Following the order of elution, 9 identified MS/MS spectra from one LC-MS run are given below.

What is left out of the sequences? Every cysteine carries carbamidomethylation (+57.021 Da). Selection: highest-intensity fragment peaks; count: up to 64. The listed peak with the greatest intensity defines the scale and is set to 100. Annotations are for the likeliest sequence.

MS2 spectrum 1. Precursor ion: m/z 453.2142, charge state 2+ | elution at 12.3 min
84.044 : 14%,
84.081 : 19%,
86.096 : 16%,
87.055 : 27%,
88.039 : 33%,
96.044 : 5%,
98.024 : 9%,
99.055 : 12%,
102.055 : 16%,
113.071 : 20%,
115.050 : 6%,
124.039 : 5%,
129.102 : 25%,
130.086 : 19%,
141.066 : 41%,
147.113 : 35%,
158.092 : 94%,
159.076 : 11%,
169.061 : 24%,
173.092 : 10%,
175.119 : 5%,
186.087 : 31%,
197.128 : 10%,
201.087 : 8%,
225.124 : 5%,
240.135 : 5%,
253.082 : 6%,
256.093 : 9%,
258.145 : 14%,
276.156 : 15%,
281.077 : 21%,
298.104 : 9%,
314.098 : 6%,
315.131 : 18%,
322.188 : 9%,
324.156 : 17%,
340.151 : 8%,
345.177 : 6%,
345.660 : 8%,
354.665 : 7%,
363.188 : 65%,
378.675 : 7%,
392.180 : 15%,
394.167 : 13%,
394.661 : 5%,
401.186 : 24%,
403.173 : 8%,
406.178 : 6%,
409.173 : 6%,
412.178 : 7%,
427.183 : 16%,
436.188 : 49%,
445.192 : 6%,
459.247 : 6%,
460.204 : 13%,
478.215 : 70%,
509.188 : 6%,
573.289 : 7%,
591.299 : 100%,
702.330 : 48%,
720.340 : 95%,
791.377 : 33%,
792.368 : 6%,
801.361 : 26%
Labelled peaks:
| m/z | ion |
|---|---|
| 147.113 | y1 +K |
| 276.156 | y2 +E |
| 363.188 | y3 +S |
| 478.215 | y4 +D |
| 591.299 | y5 +L |
| 720.340 | y6 +E |
| 791.377 | y7 +A |
| 186.087 | b2 +NA |
| 315.131 | b3 +E |
| 129.102 | y1-18 |
| 130.086 | y1-17 |
| 258.145 | y2-18 |
| 345.177 | y3-18 |
| 460.204 | y4-18 |
| 573.289 | y5-18 |
| 702.330 | y6-18 |
| 169.061 | b2-17 |
| 298.104 | b3-17 |
| 87.055 | a1 |
| 158.092 | a2 |
| 173.092 | internal AE-28 |
| 201.087 | internal AE |
| 445.192 | internal ELDS |
| 84.044 | E-18 immonium |
| 84.081 | K-17 immonium |
| 86.096 | L/I immonium |
| 88.039 | D immonium |
| 102.055 | E immonium |
Candidate peptides: {"NAELDSEK": "secure, 99%"}

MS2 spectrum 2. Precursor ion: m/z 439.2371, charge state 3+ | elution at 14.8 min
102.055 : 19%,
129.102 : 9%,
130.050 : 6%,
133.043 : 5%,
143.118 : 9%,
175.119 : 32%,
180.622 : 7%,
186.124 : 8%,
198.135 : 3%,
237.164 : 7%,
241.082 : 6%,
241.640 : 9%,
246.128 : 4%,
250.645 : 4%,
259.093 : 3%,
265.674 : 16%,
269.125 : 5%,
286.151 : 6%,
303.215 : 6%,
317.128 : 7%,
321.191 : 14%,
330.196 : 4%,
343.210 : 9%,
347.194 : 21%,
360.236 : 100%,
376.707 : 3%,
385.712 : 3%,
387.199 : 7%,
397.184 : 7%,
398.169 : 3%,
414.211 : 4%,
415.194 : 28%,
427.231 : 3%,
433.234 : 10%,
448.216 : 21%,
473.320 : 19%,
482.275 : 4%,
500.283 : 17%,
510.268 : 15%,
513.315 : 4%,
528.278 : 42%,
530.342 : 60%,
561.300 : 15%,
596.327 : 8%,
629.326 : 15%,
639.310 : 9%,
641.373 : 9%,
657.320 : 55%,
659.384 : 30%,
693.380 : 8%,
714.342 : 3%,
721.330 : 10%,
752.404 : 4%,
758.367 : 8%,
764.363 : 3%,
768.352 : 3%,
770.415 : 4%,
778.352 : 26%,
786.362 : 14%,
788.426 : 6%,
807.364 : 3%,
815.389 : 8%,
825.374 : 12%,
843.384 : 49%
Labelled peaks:
| m/z | ion |
|---|---|
| 175.119 | y1 +R |
| 303.215 | y2 +K |
| 360.236 | y3 +G |
| 180.622 | y3(2+) |
| 473.320 | y4 +I |
| 237.164 | y4(2+) |
| 530.342 | y5 +G |
| 265.674 | y5(2+) |
| 659.384 | y6 +E |
| 330.196 | y6(2+) |
| 788.426 | y7 +E |
| 286.151 | b2 +ER |
| 415.194 | b3 +E |
| 528.278 | b4 +I |
| 657.320 | b5 +E |
| 786.362 | b6 +E |
| 843.384 | b7 +G |
| 343.210 | y3-17 |
| 513.315 | y5-17 |
| 641.373 | y6-18 |
| 321.191 | y6-18(2+) |
| 770.415 | y7-18 |
| 385.712 | y7-18(2+) |
| 269.125 | b2-17 |
| 397.184 | b3-18 |
| 398.169 | b3-17 |
| 510.268 | b4-18 |
| 639.310 | b5-18 |
| 768.352 | b6-18 |
| 825.374 | b7-18 |
| 102.055 | a1 |
| 387.199 | a3 |
| 500.283 | a4 |
| 629.326 | a5 |
| 758.367 | a6 |
| 815.389 | a7 |
| 433.234 | parent-18(3+) |
| 186.124 | internal GK |
| 241.082 | internal EE-18 |
| 259.093 | internal EE |
Candidate peptides: {"EREIEEGIGKR": "secure, 99%"}

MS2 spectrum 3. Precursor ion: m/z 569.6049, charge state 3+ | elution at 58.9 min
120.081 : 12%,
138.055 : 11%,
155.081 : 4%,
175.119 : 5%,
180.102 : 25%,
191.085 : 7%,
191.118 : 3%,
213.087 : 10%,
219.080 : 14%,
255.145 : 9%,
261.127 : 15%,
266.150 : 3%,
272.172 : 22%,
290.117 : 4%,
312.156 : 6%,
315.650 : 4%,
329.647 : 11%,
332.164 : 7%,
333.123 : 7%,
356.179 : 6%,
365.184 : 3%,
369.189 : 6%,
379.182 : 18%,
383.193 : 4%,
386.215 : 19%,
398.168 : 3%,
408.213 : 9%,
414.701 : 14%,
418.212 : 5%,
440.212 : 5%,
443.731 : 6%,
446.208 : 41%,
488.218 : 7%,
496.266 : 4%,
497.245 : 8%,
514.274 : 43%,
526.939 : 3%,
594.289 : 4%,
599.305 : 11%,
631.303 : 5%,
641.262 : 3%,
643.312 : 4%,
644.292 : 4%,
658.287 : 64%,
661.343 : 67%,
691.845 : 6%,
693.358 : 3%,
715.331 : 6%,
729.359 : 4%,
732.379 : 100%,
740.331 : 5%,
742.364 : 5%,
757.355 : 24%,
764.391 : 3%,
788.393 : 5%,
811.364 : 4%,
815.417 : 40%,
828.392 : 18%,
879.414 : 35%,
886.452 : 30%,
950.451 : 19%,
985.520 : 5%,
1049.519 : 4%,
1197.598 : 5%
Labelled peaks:
| m/z | ion |
|---|---|
| 175.119 | y1 +R |
| 272.172 | y2 +P |
| 386.215 | y3 +N |
| 514.274 | y4 +Q |
| 661.343 | y5 +F |
| 732.379 | y6 +A |
| 879.414 | y7 +M[Oxidation] |
| 440.212 | y7(2+) |
| 950.451 | y8 +A |
| 1049.519 | y9 +V |
| 631.303 | y11(2+) +PD |
| 261.127 | b2 +IM[Oxidation] |
| 332.164 | b3 +A |
| 446.208 | b4 +N |
| 658.287 | b6 +PD |
| 757.355 | b7 +V |
| 828.392 | b8 +A |
| 255.145 | y2-17 |
| 369.189 | y3-17 |
| 496.266 | y4-18 |
| 497.245 | y4-17 |
| 815.417 | y7-64 |
| 408.213 | y7-64(2+) |
| 886.452 | y8-64 |
| 985.520 | y9-64 |
| 1197.598 | y11-64 |
| 599.305 | y11-64(2+) |
| 715.331 | y13-17(2+) |
| 594.289 | b6-64 |
| 641.262 | b6-17 |
| 693.358 | b7-64 |
| 740.331 | b7-17 |
| 764.391 | b8-64 |
| 811.364 | b8-17 |
| 418.212 | a4 |
| 729.359 | a7 |
| 191.085 | internal M[Oxidation]A-28 |
| 213.087 | internal PD |
| 219.080 | internal M[Oxidation]A |
| 290.117 | internal AM[Oxidation]A |
| 312.156 | internal PDV |
| 333.123 | internal M[Oxidation]AN |
| 383.193 | internal PDVA |
| 398.168 | internal ANPD |
| 120.081 | F immonium |
Candidate peptides: {"IM[Oxidation]ANPDVAM[Oxidation]AFQNPR": "secure, 99%"}

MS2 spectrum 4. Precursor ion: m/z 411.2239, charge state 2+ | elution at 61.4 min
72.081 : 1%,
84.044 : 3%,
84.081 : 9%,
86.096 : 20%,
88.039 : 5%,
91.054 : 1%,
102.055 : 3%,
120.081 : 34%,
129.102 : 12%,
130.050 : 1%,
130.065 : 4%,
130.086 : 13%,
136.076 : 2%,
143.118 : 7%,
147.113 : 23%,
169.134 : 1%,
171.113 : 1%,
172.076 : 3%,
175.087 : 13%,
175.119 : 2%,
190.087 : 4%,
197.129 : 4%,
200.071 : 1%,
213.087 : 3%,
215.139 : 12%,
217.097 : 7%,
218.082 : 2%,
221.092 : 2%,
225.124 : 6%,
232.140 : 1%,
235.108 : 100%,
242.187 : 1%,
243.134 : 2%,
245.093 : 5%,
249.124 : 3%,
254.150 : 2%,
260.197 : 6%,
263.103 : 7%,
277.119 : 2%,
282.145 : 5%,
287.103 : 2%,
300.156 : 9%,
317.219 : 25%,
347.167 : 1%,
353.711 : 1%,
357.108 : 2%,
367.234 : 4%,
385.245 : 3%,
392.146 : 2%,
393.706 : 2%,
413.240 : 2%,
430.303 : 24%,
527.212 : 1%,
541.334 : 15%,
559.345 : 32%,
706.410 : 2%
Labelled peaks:
| m/z | ion |
|---|---|
| 147.113 | y1 +K |
| 260.197 | y2 +I |
| 317.219 | y3 +G |
| 430.303 | y4 +I |
| 559.345 | y5 +E |
| 706.410 | y6 +F |
| 353.711 | y6(2+) |
| 263.103 | b2 +DF |
| 392.146 | b3 +E |
| 129.102 | y1-18 |
| 130.086 | y1-17 |
| 242.187 | y2-18 |
| 541.334 | y5-18 |
| 245.093 | b2-18 |
| 88.039 | a1 |
| 235.108 | a2 |
| 143.118 | internal IG-28 |
| 171.113 | internal IG |
| 215.139 | internal EI-28 |
| 225.124 | internal EI-18 |
| 243.134 | internal EI |
| 249.124 | internal FE-28 |
| 277.119 | internal FE |
| 282.145 | internal EIG-18 |
| 300.156 | internal EIG |
| 413.240 | internal EIGI |
| 84.044 | E-18 immonium |
| 84.081 | K-17 immonium |
| 86.096 | L/I immonium |
| 102.055 | E immonium |
| 120.081 | F immonium |
Candidate peptides: {"DFEIGIK": "secure, 99%"}

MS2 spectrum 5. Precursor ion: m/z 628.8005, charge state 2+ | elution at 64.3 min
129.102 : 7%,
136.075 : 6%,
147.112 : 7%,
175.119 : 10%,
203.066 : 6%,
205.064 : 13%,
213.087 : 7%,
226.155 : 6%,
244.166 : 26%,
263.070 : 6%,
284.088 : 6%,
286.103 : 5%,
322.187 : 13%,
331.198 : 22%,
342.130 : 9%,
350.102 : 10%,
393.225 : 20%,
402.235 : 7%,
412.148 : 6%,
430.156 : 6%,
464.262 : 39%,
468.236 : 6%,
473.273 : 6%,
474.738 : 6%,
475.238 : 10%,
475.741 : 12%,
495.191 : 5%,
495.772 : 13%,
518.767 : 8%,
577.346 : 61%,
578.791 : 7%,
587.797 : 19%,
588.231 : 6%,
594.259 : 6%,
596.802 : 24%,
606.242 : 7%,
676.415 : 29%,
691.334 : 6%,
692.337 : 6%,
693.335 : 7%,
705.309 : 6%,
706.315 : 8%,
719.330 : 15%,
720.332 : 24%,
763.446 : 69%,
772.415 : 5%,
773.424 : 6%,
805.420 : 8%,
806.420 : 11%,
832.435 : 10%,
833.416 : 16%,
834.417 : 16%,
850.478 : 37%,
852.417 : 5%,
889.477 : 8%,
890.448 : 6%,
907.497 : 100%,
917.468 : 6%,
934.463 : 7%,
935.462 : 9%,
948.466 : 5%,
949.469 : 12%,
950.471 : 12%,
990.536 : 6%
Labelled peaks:
| m/z | ion |
|---|---|
| 175.119 | y1 +R |
| 322.187 | y2 +F |
| 393.225 | y3 +A |
| 464.262 | y4 +A |
| 577.346 | y5 +L |
| 676.415 | y6 +V |
| 763.446 | y7 +S |
| 850.478 | y8 +S |
| 907.497 | y9 +G |
| 203.066 | b2 +SD |
| 350.102 | b3 +M[Oxidation] |
| 990.536 | y10-64 |
| 518.767 | y10-18(2+) |
| 286.103 | b3-64 |
| 430.156 | b5-64 |
| 596.802 | parent-64(2+) |
| 205.064 | internal M[Oxidation]G |
| 263.070 | internal DM[Oxidation] |
Candidate peptides: {"SDM[Oxidation]GSSVLAAFR": "secure, 99%"}
Further peaks fit a co-eluting peptide: TM[Oxidation]YTVLQEQADIAAPSK [z=3] - y1 147.112, y3 331.198, y4 402.235, y5 473.273, y8 772.415

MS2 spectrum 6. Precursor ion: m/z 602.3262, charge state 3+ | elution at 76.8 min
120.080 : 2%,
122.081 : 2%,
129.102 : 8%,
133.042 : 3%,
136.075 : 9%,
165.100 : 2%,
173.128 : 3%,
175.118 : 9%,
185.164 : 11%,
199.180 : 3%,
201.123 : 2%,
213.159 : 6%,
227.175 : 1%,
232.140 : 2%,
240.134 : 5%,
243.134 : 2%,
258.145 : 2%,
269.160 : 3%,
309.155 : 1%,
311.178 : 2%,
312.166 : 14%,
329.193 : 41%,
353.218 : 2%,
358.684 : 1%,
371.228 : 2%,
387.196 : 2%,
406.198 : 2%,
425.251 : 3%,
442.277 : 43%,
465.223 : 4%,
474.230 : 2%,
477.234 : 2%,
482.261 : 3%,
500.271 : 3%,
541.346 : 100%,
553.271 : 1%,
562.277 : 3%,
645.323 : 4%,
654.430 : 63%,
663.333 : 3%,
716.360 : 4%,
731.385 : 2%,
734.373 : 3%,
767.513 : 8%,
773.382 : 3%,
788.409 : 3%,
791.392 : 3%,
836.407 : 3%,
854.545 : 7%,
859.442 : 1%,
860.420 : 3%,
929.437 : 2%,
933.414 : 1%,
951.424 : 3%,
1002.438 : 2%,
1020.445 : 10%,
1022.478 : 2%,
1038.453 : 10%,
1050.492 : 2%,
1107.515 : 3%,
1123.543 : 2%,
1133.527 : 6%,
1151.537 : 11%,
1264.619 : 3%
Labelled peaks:
| m/z | ion |
|---|---|
| 175.118 | y1 +R |
| 232.140 | y2 +G |
| 329.193 | y3 +P |
| 165.100 | y3(2+) |
| 442.277 | y4 +L |
| 541.346 | y5 +V |
| 654.430 | y6 +I |
| 767.513 | y7 +L |
| 854.545 | y8 +S |
| 258.145 | b2 +EK |
| 371.228 | b3 +L |
| 500.271 | b4 +E |
| 663.333 | b5 +Y |
| 734.373 | b6 +A |
| 791.392 | b7 +G |
| 951.424 | b8 +C |
| 1038.453 | b9 +S |
| 1151.537 | b10 +L |
| 1264.619 | b11 +I |
| 312.166 | y3-17 |
| 425.251 | y4-17 |
| 240.134 | b2-18 |
| 353.218 | b3-18 |
| 482.261 | b4-18 |
| 645.323 | b5-18 |
| 716.360 | b6-18 |
| 358.684 | b6-18(2+) |
| 773.382 | b7-18 |
| 387.196 | b7-18(2+) |
| 933.414 | b8-18 |
| 1020.445 | b9-18 |
| 1133.527 | b10-18 |
| 1123.543 | a10 |
| 173.128 | internal SL-28 |
| 185.164 | internal IV-28 |
| 199.180 | internal LI-28 |
| 201.123 | internal SL |
| 213.159 | internal IV |
| 227.175 | internal LI |
| 243.134 | internal LE |
| 406.198 | internal LEY |
| 477.234 | internal LEYA |
| 133.042 | C(cam) immonium |
| 136.075 | Y immonium |
Candidate peptides: {"EKLEYAGCSLIVLPGR": "secure, 99%"}

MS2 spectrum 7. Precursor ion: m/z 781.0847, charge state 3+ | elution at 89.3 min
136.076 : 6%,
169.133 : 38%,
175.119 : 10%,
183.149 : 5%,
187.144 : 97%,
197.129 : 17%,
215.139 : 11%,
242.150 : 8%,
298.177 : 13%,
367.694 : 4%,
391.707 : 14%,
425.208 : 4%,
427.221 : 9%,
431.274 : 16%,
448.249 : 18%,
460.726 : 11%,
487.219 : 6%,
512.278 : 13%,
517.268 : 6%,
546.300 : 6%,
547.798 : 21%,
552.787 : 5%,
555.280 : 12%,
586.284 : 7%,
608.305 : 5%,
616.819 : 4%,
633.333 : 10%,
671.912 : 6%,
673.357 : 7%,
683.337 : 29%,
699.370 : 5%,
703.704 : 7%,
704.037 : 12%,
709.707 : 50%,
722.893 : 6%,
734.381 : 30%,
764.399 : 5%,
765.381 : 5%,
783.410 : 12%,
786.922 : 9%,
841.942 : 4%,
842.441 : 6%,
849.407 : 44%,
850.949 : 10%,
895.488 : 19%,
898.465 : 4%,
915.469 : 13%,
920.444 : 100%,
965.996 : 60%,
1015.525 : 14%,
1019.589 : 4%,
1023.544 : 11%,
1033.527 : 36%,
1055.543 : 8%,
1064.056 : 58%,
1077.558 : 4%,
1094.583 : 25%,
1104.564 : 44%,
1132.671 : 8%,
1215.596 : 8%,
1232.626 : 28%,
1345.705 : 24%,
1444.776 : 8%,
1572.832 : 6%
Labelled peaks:
| m/z | ion |
|---|---|
| 175.119 | y1 +R |
| 431.274 | y3 +QK |
| 546.300 | y4 +D |
| 633.333 | y5 +S |
| 734.381 | y6 +T |
| 367.694 | y6(2+) |
| 849.407 | y7 +D |
| 425.208 | y7(2+) |
| 920.444 | y8 +A |
| 460.726 | y8(2+) |
| 1033.527 | y9 +I |
| 517.268 | y9(2+) |
| 1104.564 | y10 +A |
| 552.787 | y10(2+) |
| 1232.626 | y11 +Q |
| 616.819 | y11(2+) |
| 1345.705 | y12 +L |
| 673.357 | y12(2+) |
| 1444.776 | y13 +V |
| 722.893 | y13(2+) |
| 1572.832 | y14 +Q |
| 786.922 | y14(2+) |
| 850.949 | y15(2+) +Q |
| 915.469 | y16(2+) +E |
| 965.996 | y17(2+) +T |
| 1015.525 | y18(2+) +V |
| 1064.056 | y19(2+) +P |
| 709.707 | y19(3+) |
| 215.139 | b2 +TI |
| 1215.596 | y11-17 |
| 608.305 | y11-17(2+) |
| 841.942 | y15-18(2+) |
| 842.441 | y15-17(2+) |
| 1055.543 | y19-17(2+) |
| 197.129 | b2-18 |
| 187.144 | a2 |
| 242.150 | internal LQ |
| 298.177 | internal PVT |
| 427.221 | internal PVTE |
| 487.219 | internal TEQQ |
| 555.280 | internal PVTEQ |
| 683.337 | internal PVTEQQ |
Candidate peptides: {"TIPVTEQQVLQAIADTSDQKR": "secure, 99%"}

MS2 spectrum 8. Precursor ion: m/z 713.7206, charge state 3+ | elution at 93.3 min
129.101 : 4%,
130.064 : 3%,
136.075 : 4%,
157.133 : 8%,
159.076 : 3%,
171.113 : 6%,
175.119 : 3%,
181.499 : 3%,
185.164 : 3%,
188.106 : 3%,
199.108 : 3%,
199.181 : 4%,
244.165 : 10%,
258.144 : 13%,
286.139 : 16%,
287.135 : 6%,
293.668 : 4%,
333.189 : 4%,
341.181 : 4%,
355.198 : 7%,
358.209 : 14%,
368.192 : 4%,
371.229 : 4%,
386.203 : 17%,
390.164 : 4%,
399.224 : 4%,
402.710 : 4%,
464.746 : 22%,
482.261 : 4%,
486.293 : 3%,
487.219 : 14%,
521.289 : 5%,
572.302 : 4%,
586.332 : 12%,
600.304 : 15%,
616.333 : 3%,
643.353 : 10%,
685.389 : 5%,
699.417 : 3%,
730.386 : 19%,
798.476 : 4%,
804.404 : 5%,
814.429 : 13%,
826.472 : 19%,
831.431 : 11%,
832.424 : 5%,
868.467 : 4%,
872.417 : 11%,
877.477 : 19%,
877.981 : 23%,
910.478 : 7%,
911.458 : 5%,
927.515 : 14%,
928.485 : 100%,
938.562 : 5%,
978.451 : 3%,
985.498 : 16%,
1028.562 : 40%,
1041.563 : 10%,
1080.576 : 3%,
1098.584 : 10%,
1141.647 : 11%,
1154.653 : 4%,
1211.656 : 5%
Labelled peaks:
| m/z | ion |
|---|---|
| 175.119 | y1 +R |
| 333.189 | y3 +TG |
| 586.332 | y6 +PGV |
| 293.668 | y6(2+) |
| 643.353 | y7 +G |
| 730.386 | y8 +S |
| 831.431 | y9 +T |
| 928.485 | y10 +P |
| 464.746 | y10(2+) |
| 1041.563 | y11 +L |
| 521.289 | y11(2+) |
| 1154.653 | y12 +L |
| 877.477 | y17(2+) |
| 159.076 | b2 +TG |
| 287.135 | b4 +AG |
| 386.203 | b5 +V |
| 872.417 | b9 |
| 985.498 | b10 +L |
| 1098.584 | b11 +L |
| 1211.656 | b12 +L |
| 910.478 | y10-18 |
| 911.458 | y10-17 |
| 868.467 | y17-18(2+) |
| 368.192 | b5-18 |
| 1080.576 | b11-18 |
| 358.209 | a5 |
| 171.113 | internal PT-28 |
| 199.108 | internal PT |
| 258.144 | internal GVT |
| 286.139 | internal PTS |
| 355.198 | internal PGVT |
| 390.164 | internal PYE |
| 399.224 | internal LPTS |
| 487.219 | internal PPYE |
| 600.304 | internal PPYEL |
| 616.333 | internal PYELL |
| 136.075 | Y immonium |
| 877.981 | y17(2+) iso1 |
Candidate peptides: {"TGAGVPPYELLLPTSGPGVTGR": "secure, 99%"}

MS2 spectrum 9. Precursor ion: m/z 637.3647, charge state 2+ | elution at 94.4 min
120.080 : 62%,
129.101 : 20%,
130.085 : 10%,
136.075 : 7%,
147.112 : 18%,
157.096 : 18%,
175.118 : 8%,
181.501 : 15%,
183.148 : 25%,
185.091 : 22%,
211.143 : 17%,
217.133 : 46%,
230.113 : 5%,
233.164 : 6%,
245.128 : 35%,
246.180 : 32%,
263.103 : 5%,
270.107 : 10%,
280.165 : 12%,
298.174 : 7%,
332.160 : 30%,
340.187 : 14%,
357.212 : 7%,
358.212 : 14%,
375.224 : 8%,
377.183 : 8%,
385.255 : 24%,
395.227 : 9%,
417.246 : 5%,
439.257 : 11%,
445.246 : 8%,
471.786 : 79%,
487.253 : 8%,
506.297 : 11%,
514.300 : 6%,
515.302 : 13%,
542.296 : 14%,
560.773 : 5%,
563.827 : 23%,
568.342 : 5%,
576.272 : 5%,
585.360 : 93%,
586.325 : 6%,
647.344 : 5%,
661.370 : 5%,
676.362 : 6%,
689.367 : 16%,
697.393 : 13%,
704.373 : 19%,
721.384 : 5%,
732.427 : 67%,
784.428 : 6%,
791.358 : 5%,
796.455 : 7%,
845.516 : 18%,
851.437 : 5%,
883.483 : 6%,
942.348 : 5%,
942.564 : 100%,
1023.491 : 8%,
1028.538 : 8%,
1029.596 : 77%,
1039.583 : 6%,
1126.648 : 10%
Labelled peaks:
| m/z | ion |
|---|---|
| 147.112 | y1 +K |
| 246.180 | y2 +V |
| 375.224 | y3 +E |
| 585.360 | y5 +PI |
| 732.427 | y6 +F |
| 845.516 | y7 +L |
| 942.564 | y8 +P |
| 471.786 | y8(2+) |
| 1029.596 | y9 +S |
| 515.302 | y9(2+) |
| 1126.648 | y10 +P |
| 563.827 | y10(2+) |
| 245.128 | b2 +FP |
| 332.160 | b3 +S |
| 542.296 | b5 +PL |
| 689.367 | b6 +F |
| 1028.538 | b9 +PIE |
| 129.101 | y1-18 |
| 130.085 | y1-17 |
| 357.212 | y3-18 |
| 506.297 | y9-18(2+) |
| 217.133 | a2 |
| 514.300 | a5 |
| 661.370 | a6 |
| 157.096 | internal PS-28 |
| 183.148 | internal PL-28 |
| 185.091 | internal PS |
| 211.143 | internal PL |
| 280.165 | internal SPL-18 |
| 298.174 | internal SPL |
| 340.187 | internal PIE |
| 358.212 | internal PLF |
| 395.227 | internal PSPL |
| 439.257 | internal PIEV |
| 445.246 | internal SPLF |
| 487.253 | internal FPIE |
| 697.393 | internal PLFPIE |
| 120.080 | F immonium |
Candidate peptides: {"FPSPLFPIEVK": "secure, 99%"}

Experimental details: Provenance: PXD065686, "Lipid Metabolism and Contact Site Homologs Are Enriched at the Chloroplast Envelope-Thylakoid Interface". The analysed material came from Lathyrus oleraceus. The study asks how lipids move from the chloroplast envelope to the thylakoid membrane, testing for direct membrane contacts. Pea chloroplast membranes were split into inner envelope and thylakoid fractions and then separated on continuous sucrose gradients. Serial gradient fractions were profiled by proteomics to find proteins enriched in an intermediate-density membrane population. The sample: material: chloroplast membrane fraction; extract: sucrose gradient membrane fraction, in-gel tryptic digest. The digesting enzyme was trypsin. Acquisition was done on Orbitrap Eclipse.